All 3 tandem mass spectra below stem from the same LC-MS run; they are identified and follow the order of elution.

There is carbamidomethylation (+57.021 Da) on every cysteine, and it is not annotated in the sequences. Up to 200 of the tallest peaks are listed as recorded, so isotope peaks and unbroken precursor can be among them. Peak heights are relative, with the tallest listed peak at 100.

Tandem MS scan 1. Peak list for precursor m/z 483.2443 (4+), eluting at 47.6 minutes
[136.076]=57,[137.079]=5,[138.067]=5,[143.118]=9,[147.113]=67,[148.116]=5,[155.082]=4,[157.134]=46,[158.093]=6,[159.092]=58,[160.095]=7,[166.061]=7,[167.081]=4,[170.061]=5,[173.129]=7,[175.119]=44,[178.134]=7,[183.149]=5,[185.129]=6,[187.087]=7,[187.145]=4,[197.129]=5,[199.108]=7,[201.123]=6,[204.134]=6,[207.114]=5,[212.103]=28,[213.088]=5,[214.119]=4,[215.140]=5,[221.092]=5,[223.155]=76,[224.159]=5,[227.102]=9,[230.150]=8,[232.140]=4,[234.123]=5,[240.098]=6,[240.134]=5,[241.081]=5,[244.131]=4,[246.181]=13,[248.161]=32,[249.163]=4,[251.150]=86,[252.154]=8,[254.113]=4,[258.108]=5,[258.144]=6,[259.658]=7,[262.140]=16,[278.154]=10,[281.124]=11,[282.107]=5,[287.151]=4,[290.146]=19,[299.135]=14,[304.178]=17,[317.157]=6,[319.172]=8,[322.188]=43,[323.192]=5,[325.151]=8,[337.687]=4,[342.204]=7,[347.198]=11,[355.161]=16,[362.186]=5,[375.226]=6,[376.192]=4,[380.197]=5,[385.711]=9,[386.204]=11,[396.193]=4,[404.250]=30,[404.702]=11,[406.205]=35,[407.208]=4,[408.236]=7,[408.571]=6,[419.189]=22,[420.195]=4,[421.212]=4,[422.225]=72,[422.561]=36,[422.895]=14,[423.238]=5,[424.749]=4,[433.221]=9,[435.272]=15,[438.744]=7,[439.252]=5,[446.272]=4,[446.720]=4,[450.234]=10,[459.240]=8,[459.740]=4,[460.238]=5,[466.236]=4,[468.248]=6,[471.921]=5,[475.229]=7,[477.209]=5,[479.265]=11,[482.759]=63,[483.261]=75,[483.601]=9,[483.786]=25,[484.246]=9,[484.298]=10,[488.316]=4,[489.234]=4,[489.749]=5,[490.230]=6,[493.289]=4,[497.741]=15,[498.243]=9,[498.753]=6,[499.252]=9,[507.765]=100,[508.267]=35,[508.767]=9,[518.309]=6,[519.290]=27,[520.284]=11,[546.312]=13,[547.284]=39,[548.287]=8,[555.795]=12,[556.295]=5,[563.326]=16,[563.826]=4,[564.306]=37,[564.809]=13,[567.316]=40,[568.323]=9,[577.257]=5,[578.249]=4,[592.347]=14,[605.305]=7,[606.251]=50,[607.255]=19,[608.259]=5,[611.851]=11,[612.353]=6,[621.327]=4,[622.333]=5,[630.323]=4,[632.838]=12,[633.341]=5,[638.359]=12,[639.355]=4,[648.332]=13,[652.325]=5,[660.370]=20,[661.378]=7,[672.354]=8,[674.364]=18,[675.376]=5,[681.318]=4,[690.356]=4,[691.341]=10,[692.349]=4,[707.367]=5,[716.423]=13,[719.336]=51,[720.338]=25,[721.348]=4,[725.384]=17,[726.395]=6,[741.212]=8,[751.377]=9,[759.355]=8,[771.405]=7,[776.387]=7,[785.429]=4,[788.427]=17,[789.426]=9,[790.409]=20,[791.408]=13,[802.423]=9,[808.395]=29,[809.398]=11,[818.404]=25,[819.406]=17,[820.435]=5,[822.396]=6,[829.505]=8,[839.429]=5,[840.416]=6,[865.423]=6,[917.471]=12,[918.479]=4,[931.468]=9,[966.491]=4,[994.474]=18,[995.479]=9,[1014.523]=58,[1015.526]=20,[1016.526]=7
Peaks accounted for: 147.113: y(1) +K | 248.161: y(2) +T | 404.250: y(4) +GV | 567.316: y(5) +Y | 725.384: y(7) +SA | 839.429: y(8) +N | 719.336: y(13)(2+) | 493.289: b(5) | 622.333: b(6) +E | 751.377: b(7) +E | 376.192: b(7)(2+) | 808.395: b(8) +G | 404.702: b(8)(2+) | 994.474: b(9) +W | 497.741: b(9)(2+) | 230.150: y(2)-18 | 621.327: y(6)-17 | 707.367: y(7)-18 | 822.396: y(8)-17 | 605.305: b(6)-17 | 396.193: b(8)-17(2+) | 240.134: internal GVT-18 | 258.144: internal GVT | 281.124: internal PNS-18 | 299.135: internal PNS | 421.212: internal YGVT | 136.076: Y immonium | 159.092: W immonium | 137.079: Y immonium isotope | 148.116: y(1) isotope | 160.095: W immonium isotope | 249.163: y(2) isotope | 498.243: b(9)(2+) isotope | 568.323: y(5) isotope | 809.398: b(8) isotope | 995.479: b(9) isotope
Peptide: KGVHAEEGWPNSAYGVTK 0.99
Modifications: none; Theoretical neutral mass: 1928.9381 Da; Protein: Carbonyl reductase [NADPH] 1 (Cbr1, P48758); Order not fixed by the main ion series: K1-A5, S12-A13, G15-V16

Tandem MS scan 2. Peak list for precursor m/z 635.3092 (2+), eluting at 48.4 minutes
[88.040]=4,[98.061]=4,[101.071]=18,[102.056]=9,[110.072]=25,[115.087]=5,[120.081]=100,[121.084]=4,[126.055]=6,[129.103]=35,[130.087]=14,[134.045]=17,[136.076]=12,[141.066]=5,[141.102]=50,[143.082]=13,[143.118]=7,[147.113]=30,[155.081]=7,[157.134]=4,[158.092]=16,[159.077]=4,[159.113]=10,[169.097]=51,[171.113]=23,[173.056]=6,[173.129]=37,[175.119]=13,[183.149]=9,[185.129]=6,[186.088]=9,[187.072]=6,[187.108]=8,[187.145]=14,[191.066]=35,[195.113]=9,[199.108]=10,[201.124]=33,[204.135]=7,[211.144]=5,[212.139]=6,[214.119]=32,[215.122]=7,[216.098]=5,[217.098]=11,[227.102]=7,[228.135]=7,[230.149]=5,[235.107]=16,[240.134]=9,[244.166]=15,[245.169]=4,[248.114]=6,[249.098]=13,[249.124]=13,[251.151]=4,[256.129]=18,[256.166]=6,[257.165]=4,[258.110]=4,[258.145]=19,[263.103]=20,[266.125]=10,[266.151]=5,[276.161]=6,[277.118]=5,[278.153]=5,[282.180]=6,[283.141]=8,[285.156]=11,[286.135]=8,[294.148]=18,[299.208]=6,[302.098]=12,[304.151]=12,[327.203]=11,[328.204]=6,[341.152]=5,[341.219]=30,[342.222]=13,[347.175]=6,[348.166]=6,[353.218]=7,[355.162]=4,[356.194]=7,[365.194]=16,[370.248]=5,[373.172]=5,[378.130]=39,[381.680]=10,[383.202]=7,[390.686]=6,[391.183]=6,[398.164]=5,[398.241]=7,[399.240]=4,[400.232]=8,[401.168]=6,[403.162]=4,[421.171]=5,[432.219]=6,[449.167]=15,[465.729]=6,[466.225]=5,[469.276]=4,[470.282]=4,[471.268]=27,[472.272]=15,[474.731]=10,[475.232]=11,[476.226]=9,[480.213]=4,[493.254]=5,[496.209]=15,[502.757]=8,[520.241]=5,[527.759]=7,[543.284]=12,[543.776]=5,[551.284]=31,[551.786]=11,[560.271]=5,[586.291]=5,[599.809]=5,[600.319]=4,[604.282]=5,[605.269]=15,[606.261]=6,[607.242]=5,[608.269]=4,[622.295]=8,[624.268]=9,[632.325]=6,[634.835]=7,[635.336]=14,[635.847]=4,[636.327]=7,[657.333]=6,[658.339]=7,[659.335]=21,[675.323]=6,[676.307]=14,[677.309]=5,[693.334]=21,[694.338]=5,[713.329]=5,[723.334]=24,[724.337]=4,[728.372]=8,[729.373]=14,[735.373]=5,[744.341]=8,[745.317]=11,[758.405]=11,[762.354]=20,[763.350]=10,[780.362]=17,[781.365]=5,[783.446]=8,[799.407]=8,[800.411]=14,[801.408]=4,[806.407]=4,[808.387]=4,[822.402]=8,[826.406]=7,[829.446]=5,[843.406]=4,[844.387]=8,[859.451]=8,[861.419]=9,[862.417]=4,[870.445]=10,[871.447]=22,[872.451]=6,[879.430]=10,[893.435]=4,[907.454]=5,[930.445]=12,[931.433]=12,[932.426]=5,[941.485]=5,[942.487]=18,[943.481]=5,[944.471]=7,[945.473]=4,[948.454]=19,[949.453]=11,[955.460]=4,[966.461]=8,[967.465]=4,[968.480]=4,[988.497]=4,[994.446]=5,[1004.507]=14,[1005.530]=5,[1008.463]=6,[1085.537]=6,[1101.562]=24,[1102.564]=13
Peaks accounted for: 134.045: y(1) +D | 191.066: y(2) +G | 304.151: y(3) +L | 391.183: y(4) +S | 266.125: b(2) +QH | 365.194: b(3) +V | 493.254: b(4) +Q | 622.295: b(5) +E | 693.334: b(6) +A | 347.175: b(6)(2+) | 780.362: b(7) +S | 390.686: b(7)(2+) | 879.430: b(8) +V | 966.461: b(9) +S | 173.056: y(2)-18 | 373.172: y(4)-18 | 248.114: b(2)-18 | 249.098: b(2)-17 | 348.166: b(3)-17 | 476.226: b(4)-17 | 604.282: b(5)-18 | 605.269: b(5)-17 | 675.323: b(6)-18 | 676.307: b(6)-17 | 762.354: b(7)-18 | 381.680: b(7)-18(2+) | 861.419: b(8)-18 | 948.454: b(9)-18 | 474.731: b(9)-18(2+) | 560.271: b(11)-17(2+) | 101.071: a(1) | 240.134: internal ASV-18 | 258.145: internal ASV | 88.040: D immonium | 102.056: E immonium | 110.072: H immonium | 475.232: b(9)-18(2+) isotope | 677.309: b(6)-17 isotope | 694.338: b(6) isotope | 781.365: b(7) isotope | 862.417: b(8)-18 isotope | 949.453: b(9)-18 isotope | 967.465: b(9) isotope
Peptide: QHVQEASVSLGD 0.99
Modifications: none; Theoretical neutral mass: 1268.5997 Da; Protein: Exosome complex component RRP41 (Exosc4, Q921I9); Order not fixed by the main ion series: Q1-H2

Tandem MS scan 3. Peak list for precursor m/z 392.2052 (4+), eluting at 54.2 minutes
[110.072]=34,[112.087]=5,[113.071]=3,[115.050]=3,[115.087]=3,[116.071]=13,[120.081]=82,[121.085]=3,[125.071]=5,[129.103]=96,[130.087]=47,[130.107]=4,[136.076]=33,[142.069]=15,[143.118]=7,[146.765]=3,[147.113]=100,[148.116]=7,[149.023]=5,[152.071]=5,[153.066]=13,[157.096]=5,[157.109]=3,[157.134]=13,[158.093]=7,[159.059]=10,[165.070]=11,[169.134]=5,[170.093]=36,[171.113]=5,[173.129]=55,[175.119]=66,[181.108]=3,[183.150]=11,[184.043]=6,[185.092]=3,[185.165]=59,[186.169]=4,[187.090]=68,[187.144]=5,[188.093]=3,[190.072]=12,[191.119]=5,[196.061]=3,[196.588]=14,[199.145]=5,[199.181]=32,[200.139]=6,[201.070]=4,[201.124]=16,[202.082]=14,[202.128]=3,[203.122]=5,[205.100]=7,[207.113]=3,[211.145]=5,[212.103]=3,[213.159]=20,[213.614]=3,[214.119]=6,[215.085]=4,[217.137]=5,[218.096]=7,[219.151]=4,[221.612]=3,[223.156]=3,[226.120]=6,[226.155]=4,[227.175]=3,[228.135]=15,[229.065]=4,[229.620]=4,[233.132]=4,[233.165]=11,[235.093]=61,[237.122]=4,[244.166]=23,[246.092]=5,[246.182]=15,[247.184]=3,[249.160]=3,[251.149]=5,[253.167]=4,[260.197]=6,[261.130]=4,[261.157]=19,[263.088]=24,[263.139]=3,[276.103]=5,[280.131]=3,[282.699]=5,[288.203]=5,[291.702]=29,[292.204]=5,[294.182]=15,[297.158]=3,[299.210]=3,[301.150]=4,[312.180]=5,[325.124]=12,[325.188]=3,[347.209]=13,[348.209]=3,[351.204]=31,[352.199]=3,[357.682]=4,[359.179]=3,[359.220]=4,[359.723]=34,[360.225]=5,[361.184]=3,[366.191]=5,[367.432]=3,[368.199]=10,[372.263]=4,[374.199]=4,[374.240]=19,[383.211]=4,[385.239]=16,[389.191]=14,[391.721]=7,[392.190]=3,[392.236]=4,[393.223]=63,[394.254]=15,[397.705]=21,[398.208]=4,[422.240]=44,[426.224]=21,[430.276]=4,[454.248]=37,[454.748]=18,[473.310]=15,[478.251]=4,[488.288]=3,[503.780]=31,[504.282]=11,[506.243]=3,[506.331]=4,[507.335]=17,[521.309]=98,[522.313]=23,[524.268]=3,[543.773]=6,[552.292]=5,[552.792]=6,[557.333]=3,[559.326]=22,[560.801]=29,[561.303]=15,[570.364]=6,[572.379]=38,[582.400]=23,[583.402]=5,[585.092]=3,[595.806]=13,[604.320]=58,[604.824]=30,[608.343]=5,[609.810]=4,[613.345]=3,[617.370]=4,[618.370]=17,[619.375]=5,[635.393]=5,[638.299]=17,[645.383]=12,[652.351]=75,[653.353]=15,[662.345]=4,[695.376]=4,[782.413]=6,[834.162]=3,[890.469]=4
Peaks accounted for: 175.119: y(1) +R | 312.180: y(2) +H | 426.224: y(3) +N | 213.614: y(3)(2+) | 638.299: y(5) +PD | 397.705: y(6)(2+) +R | 454.248: y(7)(2+) +L | 503.780: y(8)(2+) +V | 560.801: y(9)(2+) +N | 374.199: y(9)(3+) | 604.320: y(10)(2+) +S | 246.092: b(2) +NM | 359.179: b(3) +L | 157.109: y(1)-18 | 158.093: y(1)-17 | 205.100: y(3)-17(2+) | 389.191: y(6)-17(2+) | 890.469: y(7)-17 | 552.292: y(9)-17(2+) | 595.806: y(10)-17(2+) | 652.351: y(11)-17(2+) | 229.065: b(2)-17 | 218.096: a(2) | 301.150: internal SNV | 110.072: H immonium | 112.087: R-17 immonium | 398.208: y(6)(2+) isotope | 454.748: y(7)(2+) isotope | 504.282: y(8)(2+) isotope | 552.792: y(9)-17(2+) isotope | 561.303: y(9)(2+) isotope | 604.824: y(10)(2+) isotope
Peptide: NMLSNVLRPDNHR 0.99
Modifications: none; Theoretical neutral mass: 1564.7892 Da; Protein: Partitioning defective 6 homolog beta (Pard6b, Q9JK83); Order not fixed by the main ion series: N1-M2, P9-D10

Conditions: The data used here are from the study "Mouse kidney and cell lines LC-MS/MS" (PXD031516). The biological source of the sample is Mus musculus. Peptides were generated by digestion with trypsin. How were the ions fragmented? By HCD.